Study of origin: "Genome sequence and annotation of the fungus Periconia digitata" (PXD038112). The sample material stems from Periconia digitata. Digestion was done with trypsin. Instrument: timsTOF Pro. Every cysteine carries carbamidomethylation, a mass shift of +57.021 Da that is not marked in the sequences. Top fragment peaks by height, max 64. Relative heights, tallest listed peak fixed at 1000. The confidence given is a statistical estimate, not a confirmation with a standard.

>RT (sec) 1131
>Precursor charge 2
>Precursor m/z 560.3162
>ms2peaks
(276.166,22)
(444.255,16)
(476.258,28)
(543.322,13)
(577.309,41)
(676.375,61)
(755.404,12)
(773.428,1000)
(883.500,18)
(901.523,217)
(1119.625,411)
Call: AFKPVTGMLR, 99%
PTMs: none; Chemical formula: C51H86N14O12S; Mass error: -8.2 ppm; Matched intensity: 100%; Bond coverage: 5 of 9; Observed mass: 1118.618 Da; Order taken from the database: A1-F2, G7-R10
Peak labels:
276.166  int(FK)
444.255  b4
476.258  y4
543.322  b5
577.309  y5
676.375  y6
755.404  y7-H2O
773.428  y7
883.500  y8-H2O
901.523  y8
1119.625  p